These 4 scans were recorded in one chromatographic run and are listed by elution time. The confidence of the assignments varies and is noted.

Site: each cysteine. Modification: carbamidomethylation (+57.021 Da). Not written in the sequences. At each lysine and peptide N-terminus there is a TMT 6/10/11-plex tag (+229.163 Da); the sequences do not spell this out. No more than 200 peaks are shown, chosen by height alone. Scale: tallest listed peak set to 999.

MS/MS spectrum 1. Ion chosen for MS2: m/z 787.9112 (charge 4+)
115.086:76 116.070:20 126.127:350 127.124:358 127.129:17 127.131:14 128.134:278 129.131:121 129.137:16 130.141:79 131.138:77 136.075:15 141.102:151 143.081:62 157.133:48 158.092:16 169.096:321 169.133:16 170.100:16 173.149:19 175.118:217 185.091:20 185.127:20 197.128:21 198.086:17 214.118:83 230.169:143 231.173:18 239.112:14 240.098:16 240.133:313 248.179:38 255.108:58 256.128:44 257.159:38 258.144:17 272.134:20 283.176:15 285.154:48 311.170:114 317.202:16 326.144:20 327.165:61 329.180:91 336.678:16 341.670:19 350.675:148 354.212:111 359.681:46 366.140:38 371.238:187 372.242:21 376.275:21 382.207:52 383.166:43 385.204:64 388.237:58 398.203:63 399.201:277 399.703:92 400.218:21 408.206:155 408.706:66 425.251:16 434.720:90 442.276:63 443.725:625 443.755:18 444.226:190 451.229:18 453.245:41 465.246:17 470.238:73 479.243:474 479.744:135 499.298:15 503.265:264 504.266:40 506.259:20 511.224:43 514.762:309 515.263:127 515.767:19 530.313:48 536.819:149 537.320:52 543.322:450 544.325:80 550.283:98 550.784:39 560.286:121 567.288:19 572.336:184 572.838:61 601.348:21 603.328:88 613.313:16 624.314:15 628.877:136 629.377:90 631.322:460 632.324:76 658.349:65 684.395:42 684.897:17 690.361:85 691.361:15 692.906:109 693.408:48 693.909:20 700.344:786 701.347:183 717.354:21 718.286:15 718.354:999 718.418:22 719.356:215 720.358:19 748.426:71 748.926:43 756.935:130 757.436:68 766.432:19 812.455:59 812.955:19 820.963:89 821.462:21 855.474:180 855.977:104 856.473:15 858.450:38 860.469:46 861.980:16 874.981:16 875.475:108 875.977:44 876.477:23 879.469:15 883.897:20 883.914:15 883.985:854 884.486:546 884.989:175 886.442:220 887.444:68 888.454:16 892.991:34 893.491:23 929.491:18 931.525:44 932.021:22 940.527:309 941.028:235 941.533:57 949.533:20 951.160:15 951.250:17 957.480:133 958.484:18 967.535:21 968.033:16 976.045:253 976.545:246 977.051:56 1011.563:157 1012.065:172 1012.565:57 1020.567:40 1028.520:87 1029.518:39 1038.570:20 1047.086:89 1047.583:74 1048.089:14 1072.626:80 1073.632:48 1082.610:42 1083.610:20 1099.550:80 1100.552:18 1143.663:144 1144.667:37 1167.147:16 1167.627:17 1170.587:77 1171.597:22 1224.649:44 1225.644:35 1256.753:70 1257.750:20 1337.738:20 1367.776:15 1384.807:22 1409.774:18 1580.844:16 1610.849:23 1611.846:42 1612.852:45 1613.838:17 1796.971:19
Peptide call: SADGASPAAAAAIGS(ph)QQQLAGKDTAPVR with an M+1 precursor (prob. 99%)
PTMs: phosphorylation on S15
Molecular formula: C124[13C]8H222N37[15N]2O47P
Explained intensity: 75%
From protein: Ion transport domain-containing protein (CHLRE_03g175050v5, A0A2K3DXC0)
Fragment annotation: 115.086 = internal AA-CO; 126.127 = reporter ion; 127.124 = reporter ion; 127.129 = reporter ion; 127.131 = reporter ion; 128.134 = reporter ion; 129.131 = reporter ion; 129.137 = reporter ion; 130.141 = reporter ion; 131.138 = reporter ion; 141.102 = internal PA-CO; 143.081 = internal AA; 157.133 = internal AI-CO; 158.092 = y1-NH3; 169.096 = internal PA; 169.133 = internal PV-CO; 170.100 = internal PA 13C; 175.118 = y1; 185.091 = internal SP; 185.127 = internal AI; 197.128 = internal PV; 214.118 = internal AAA; 230.169 = cleaved tag; 231.173 = cleaved tag 13C; 240.133 = internal PAA; 256.128 = internal ASP; 257.159 = y2-NH3; 285.154 = internal AAAA; 311.170 = internal PAAA; 317.202 = b1; 327.165 = internal ASPA; 354.212 = y3-NH3; 371.238 = y3; 372.242 = y3 13C; 382.207 = internal PAAAA; 388.237 = b2; 425.251 = y4-NH3; 442.276 = y4; 453.245 = internal PAAAAA; 499.298 = y7-H2O++; 503.265 = b3; 504.266 = b3 13C; 530.313 = internal GKD; 536.819 = y8++; 537.320 = y8++ 13C; 543.322 = y5; 544.325 = y5 13C; 560.286 = b4; 572.336 = y9++; 572.838 = y9++ 13C; 601.348 = internal AGKD; 603.328 = a5; 613.313 = b5-H2O; 628.877 = y10++; 629.377 = y10++ 13C; 631.322 = b5; 632.324 = b5 13C; 658.349 = y6; 684.395 = y11-NH3++; 684.897 = y11-NH3++ 13C; 690.361 = a6; 691.361 = a6 13C; 692.906 = y11++; 693.408 = y11++ 13C; 693.909 = y11++ 13C2; 700.344 = b6-H2O; 701.347 = b6-H2O 13C; 718.354 = b6; 719.356 = b6 13C; 720.358 = b6 13C2; 748.426 = y12-NH3++; 748.926 = y12-NH3++ 13C; 756.935 = y12++; 757.436 = y12++ 13C; 812.455 = y13-NH3++; 812.955 = y13-NH3++ 13C; 820.963 = y13++; 821.462 = y13++ 13C; 855.474 = y14-H3PO4++; 855.977 = y14-H3PO4++ 13C; 856.473 = y14-H3PO4++ 13C2; 858.450 = a8; 883.985 = y15-H3PO4++; 884.486 = y15-H3PO4++ 13C; 884.989 = y15-H3PO4++ 13C2; 886.442 = b8; 887.444 = b8 13C; 888.454 = b8 13C2; 929.491 = a9; 940.527 = y16-H3PO4++; 941.028 = y16-H3PO4++ 13C; 941.533 = y16-H3PO4++ 13C2; 957.480 = b9; 958.484 = b9 13C; 976.045 = y17-H3PO4++; 976.545 = y17-H3PO4++ 13C; 977.051 = y17-H3PO4++ 13C2; 1011.563 = y18-H3PO4++; 1012.065 = y18-H3PO4++ 13C; 1012.565 = y18-H3PO4++ 13C2; 1028.520 = b10; 1029.518 = b10 13C; 1047.086 = y19-H3PO4++; 1047.583 = y19-H3PO4++ 13C; 1048.089 = y19-H3PO4++ 13C2; 1072.626 = y8; 1073.632 = y8 13C; 1082.610 = y20-H3PO4++; 1099.550 = b11; 1100.552 = b11 13C; 1143.663 = y9; 1144.667 = y9 13C; 1170.587 = b12; 1171.597 = b12 13C; 1256.753 = y10; 1257.750 = y10 13C; 1367.776 = y11-NH3; 1384.807 = y11

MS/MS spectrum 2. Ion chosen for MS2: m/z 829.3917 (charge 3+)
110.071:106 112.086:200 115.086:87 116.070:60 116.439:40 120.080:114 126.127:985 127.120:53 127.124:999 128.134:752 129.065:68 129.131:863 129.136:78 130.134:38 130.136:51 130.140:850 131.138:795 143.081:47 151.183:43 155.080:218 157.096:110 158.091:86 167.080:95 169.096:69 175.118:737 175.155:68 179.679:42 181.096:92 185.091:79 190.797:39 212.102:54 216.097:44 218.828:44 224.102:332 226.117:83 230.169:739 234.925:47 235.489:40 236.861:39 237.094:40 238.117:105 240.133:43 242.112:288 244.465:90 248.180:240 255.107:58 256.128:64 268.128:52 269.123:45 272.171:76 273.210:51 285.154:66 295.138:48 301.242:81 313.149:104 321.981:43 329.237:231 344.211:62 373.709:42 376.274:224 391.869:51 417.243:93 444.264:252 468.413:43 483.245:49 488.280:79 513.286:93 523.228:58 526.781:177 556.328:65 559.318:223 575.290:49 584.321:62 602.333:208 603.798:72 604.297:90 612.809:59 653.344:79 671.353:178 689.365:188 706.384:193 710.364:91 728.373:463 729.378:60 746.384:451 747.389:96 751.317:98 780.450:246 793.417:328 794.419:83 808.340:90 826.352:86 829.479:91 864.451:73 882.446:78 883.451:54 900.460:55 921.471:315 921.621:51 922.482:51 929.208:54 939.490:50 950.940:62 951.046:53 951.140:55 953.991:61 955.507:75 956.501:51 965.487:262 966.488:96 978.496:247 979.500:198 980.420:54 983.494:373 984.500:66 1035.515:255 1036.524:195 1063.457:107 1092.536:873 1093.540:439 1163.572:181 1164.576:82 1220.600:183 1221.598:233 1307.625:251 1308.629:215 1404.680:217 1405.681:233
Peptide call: VDSASGPGT(ph)PSGAGGGGASFAALER with an M+1 precursor (prob. 80%); VDS(ph)ASGPGTPSGAGGGGASFAALER with an M+1 precursor (prob. 10%); VDSAS(ph)GPGTPSGAGGGGASFAALER with an M+1 precursor (prob. 10%)
Too few site-determining ions to place the modification firmly.
From protein: Uncharacterized protein (CHLRE_17g723200v5, A0A2K3CQF5)
Fragment annotation, taking the likeliest candidate: 112.086 = immonium R-NH3; 115.086 = internal AA-CO; 120.080 = immonium F; 126.127 = reporter ion; 127.120 = reporter ion; 127.124 = reporter ion; 128.134 = reporter ion; 129.065 = internal GA; 129.131 = reporter ion; 129.136 = reporter ion; 130.134 = reporter ion; 130.136 = reporter ion; 130.140 = reporter ion; 131.138 = reporter ion; 143.081 = internal AA; 155.080 = internal GP; 157.096 = internal PS-CO; 158.091 = y1-NH3; 167.080 = internal PS-H2O; 175.118 = y1; 185.091 = internal PS; 212.102 = internal GPG; 216.097 = internal ASG; 224.102 = internal SGP-H2O; 230.169 = cleaved tag; 242.112 = internal SGP; 301.242 = a1; 313.149 = internal ASGP; 329.237 = b1; 417.243 = y3; 444.264 = b2; 488.280 = y4; 513.286 = b3-H2O; 559.318 = y5; 584.321 = b4-H2O; 602.333 = b4; 671.353 = b5-H2O; 689.365 = b5; 706.384 = y6; 728.373 = b6-H2O; 729.378 = b6-H2O 13C; 746.384 = b6; 747.389 = b6 13C; 793.417 = y7; 794.419 = y7 13C; 864.451 = y8; 882.446 = b8-H2O; 883.451 = b8-H2O 13C; 900.460 = b8; 921.471 = y9; 922.482 = y9 13C; 978.496 = y10; 979.500 = y10 13C; 983.494 = b9-H3PO4; 984.500 = b9-H3PO4 13C; 1035.515 = y11; 1036.524 = y11 13C; 1063.457 = b9-H2O; 1092.536 = y12; 1093.540 = y12 13C; 1163.572 = y13; 1164.576 = y13 13C; 1220.600 = y14; 1221.598 = y14 13C; 1307.625 = y15; 1308.629 = y15 13C; 1404.680 = y16; 1405.681 = y16 13C

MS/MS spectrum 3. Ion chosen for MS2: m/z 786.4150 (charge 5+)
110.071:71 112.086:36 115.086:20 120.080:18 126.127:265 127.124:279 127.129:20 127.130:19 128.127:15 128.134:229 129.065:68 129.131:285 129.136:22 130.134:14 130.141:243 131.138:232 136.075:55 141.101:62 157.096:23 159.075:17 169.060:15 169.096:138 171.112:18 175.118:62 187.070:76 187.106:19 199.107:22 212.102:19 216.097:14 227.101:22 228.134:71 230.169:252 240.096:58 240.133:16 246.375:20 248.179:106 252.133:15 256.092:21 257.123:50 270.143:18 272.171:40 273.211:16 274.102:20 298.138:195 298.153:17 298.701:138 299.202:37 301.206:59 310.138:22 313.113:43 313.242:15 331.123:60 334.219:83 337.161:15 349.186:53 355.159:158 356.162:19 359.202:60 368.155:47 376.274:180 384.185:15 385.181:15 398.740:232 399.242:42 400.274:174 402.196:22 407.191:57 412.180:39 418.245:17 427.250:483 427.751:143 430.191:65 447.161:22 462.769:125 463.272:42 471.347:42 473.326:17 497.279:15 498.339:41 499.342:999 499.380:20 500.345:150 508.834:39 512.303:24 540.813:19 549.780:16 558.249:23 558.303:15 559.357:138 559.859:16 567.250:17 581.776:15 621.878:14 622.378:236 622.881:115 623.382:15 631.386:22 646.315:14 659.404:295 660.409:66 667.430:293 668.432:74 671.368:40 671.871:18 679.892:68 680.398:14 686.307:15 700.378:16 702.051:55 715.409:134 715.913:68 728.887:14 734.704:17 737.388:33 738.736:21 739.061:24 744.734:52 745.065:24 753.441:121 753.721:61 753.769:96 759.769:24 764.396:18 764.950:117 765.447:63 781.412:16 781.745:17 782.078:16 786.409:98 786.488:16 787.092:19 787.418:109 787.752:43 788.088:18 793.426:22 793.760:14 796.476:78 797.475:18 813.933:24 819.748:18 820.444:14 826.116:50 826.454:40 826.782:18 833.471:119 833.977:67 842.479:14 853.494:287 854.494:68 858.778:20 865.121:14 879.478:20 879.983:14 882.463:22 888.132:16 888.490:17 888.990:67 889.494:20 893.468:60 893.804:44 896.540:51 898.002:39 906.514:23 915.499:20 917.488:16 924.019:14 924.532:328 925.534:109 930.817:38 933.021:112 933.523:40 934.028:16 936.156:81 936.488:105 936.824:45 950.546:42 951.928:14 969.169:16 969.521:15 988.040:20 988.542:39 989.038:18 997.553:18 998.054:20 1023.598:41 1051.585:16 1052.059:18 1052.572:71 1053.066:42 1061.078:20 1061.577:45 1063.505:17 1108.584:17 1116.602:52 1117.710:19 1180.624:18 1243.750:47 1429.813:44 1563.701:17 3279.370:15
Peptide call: AVVPAEGAVGASDVQQQQAQHVADGS(ph)TKPWK with an M+1 precursor (prob. 95%)
PTMs: phosphorylation on S26
Molecular formula: C160[13C]12H276N44[15N]3O55P
Explained intensity: 63%
From protein: HECT-type E3 ubiquitin transferase (CHLRE_12g548100v5, A0A2K3D6D9)
Fragment annotation: 110.071 = immonium H; 126.127 = reporter ion; 127.124 = reporter ion; 127.129 = reporter ion; 127.130 = reporter ion; 128.127 = reporter ion; 128.134 = reporter ion; 129.065 = internal GA; 129.131 = reporter ion; 129.136 = reporter ion; 130.134 = reporter ion; 130.141 = reporter ion; 131.138 = reporter ion; 141.101 = internal PA-CO; 157.096 = internal VG; 159.075 = internal AS; 169.060 = internal EG-H2O; 169.096 = internal PA; 171.112 = internal AV; 187.070 = internal EG; 216.097 = internal GAS; 228.134 = internal VQ; 230.169 = cleaved tag; 256.092 = internal ASD-H2O; 257.123 = internal QQ; 273.211 = a1; 274.102 = internal ASD; 298.138 = internal PAE; 301.206 = b1; 331.123 = internal GASD; 337.161 = internal AQH; 355.159 = internal PAEG; 356.162 = internal PAEG 13C; 376.274 = y1; 385.181 = internal QQQ; 400.274 = b2; 430.191 = internal SDVQ; 471.347 = a3; 499.342 = b3; 500.345 = b3 13C; 508.834 = y4++; 559.357 = y5++; 559.859 = y5++ 13C; 622.378 = y7-H3PO4++; 622.881 = y7-H3PO4++ 13C; 623.382 = y7-H3PO4++ 13C2; 659.404 = y3; 660.409 = y3 13C; 667.430 = b5; 668.432 = b5 13C; 671.368 = y7++; 671.871 = y7++ 13C; 679.892 = y8-H3PO4++; 680.398 = y8-H3PO4++ 13C; 715.409 = y9-H3PO4++; 715.913 = y9-H3PO4++ 13C; 728.887 = y8++; 764.396 = y9++; 764.950 = y10-H3PO4++; 765.447 = y10-H3PO4++ 13C; 796.476 = b6; 797.475 = b6 13C; 813.933 = y10++; 833.471 = y11-H3PO4++; 833.977 = y11-H3PO4++ 13C; 853.494 = b7; 854.494 = b7 13C; 858.778 = y18+++; 882.463 = y11++; 896.540 = a8; 906.514 = b8-H2O; 924.532 = b8; 925.534 = b8 13C; 933.021 = y13-H3PO4++; 933.523 = y13-H3PO4++ 13C; 934.028 = y13-H3PO4++ 13C2; 1023.598 = b9; 1061.078 = y15-H3PO4++; 1061.577 = y15-H3PO4++ 13C; 1117.710 = y5; 1243.750 = y7-H3PO4; 1429.813 = y9-H3PO4

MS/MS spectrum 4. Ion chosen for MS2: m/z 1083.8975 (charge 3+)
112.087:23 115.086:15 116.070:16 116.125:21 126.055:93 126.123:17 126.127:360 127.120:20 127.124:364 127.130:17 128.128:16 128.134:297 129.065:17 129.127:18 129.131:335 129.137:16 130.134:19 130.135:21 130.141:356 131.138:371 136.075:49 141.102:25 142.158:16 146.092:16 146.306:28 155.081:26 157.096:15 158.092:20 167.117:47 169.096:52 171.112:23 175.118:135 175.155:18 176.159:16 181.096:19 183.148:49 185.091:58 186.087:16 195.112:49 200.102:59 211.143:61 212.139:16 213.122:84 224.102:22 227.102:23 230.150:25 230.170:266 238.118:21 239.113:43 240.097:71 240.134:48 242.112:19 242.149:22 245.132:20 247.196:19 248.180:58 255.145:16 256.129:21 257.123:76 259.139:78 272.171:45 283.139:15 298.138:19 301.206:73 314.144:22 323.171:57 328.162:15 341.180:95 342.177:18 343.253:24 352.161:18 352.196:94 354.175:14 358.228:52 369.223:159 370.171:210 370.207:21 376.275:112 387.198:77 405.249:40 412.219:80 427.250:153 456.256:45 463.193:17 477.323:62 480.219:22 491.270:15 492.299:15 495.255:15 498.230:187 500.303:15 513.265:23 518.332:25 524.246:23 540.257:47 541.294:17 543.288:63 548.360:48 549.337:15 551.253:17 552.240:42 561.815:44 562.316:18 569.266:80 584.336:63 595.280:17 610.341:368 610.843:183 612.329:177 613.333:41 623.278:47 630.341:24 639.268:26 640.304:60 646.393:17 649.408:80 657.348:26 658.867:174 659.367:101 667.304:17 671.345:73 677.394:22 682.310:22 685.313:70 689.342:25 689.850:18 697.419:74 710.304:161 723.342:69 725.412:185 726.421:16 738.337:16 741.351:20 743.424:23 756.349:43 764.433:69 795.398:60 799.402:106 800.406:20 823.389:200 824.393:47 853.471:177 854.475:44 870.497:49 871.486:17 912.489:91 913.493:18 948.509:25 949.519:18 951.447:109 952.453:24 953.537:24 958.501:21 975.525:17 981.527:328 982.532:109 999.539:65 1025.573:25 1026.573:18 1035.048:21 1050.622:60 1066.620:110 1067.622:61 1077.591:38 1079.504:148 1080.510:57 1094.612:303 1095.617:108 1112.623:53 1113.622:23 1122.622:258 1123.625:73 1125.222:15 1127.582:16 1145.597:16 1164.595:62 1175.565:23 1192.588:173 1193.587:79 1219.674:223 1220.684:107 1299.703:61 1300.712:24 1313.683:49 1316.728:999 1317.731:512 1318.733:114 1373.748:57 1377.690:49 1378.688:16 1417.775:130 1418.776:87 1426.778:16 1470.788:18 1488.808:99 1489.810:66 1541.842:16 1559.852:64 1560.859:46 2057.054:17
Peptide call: AGS(ph)GGAIQQLPSGQQAATPPPLLQQSSPPR with an M+1 precursor (prob. 98%)
PTMs: phosphorylation on S3
Molecular formula: C134[13C]4H228N40[15N]O47P
Explained intensity: 77%
From protein: Uncharacterized protein (CHLRE_04g222550v5, A0A2K3DUC2)
Fragment annotation: 112.087 = immonium R-NH3; 126.123 = reporter ion; 126.127 = reporter ion; 127.120 = reporter ion; 127.124 = reporter ion; 127.130 = reporter ion; 128.128 = reporter ion; 128.134 = reporter ion; 129.065 = internal GA; 129.127 = reporter ion; 129.131 = reporter ion; 129.137 = reporter ion; 130.134 = reporter ion; 130.135 = reporter ion; 130.141 = reporter ion; 131.138 = reporter ion; 157.096 = internal PS-CO; 158.092 = y1-NH3; 167.117 = internal PP-CO; 175.118 = y1; 183.148 = internal LP-CO; 185.091 = internal PS; 186.087 = internal GQ; 195.112 = internal PP; 200.102 = internal QA; 211.143 = internal LP; 224.102 = internal PSG-H2O; 230.170 = cleaved tag; 242.112 = internal PSG; 242.149 = internal IQ; 255.145 = y2-NH3; 257.123 = internal QQ; 272.171 = y2; 301.206 = b1; 314.144 = internal GQQ; 328.162 = internal QQA; 341.180 = internal AATP; 352.196 = y3-NH3; 358.228 = b2; 369.223 = y3; 370.171 = internal PSGQ; 370.207 = internal IQQ; 405.249 = internal PPPL; 427.250 = b3-H3PO4; 456.256 = y4; 498.230 = internal PSGQQ; 518.332 = internal PPPLL; 541.294 = b5-H3PO4; 543.288 = y5; 549.337 = internal PPLLQ; 561.815 = y10++; 562.316 = y10++ 13C; 569.266 = internal PSGQQA; 610.341 = y11++; 610.843 = y11++ 13C; 612.329 = b6-H3PO4; 613.333 = b6-H3PO4 13C; 639.268 = b5; 646.393 = internal PPPLLQ; 658.867 = y12++; 659.367 = y12++ 13C; 671.345 = y6; 677.394 = internal PPLLQQ; 682.310 = a6; 710.304 = b6; 725.412 = b7-H3PO4; 726.421 = b7-H3PO4 13C; 795.398 = a7; 799.402 = y7; 800.406 = y7 13C; 823.389 = b7; 824.393 = b7 13C; 853.471 = b8-H3PO4; 854.475 = b8-H3PO4 13C; 912.489 = y8; 913.493 = y8 13C; 951.447 = b8; 952.453 = b8 13C; 981.527 = b9-H3PO4; 982.532 = b9-H3PO4 13C; 1025.573 = y9; 1026.573 = y9 13C; 1079.504 = b9; 1080.510 = b9 13C; 1094.612 = b10-H3PO4; 1095.617 = b10-H3PO4 13C; 1122.622 = y10; 1123.625 = y10 13C; 1164.595 = a10; 1175.565 = b10-NH3; 1192.588 = b10; 1193.587 = b10 13C; 1219.674 = y11; 1220.684 = y11 13C; 1299.703 = y12-NH3; 1300.712 = y12-NH3 13C; 1316.728 = y12; 1317.731 = y12 13C; 1318.733 = y12 13C2; 1417.775 = y13; 1418.776 = y13 13C; 1470.788 = y14-H2O; 1488.808 = y14; 1489.810 = y14 13C; 1541.842 = y15-H2O; 1559.852 = y15; 1560.859 = y15 13C; 2057.054 = y20

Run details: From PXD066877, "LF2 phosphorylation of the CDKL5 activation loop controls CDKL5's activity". The sample material stems from Chlamydomonas reinhardtii. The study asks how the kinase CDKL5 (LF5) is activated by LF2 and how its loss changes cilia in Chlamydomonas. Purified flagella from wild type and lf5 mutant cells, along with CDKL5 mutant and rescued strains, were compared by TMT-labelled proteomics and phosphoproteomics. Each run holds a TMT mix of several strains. The protease here was trypsin. Peptide fragmentation: HCD.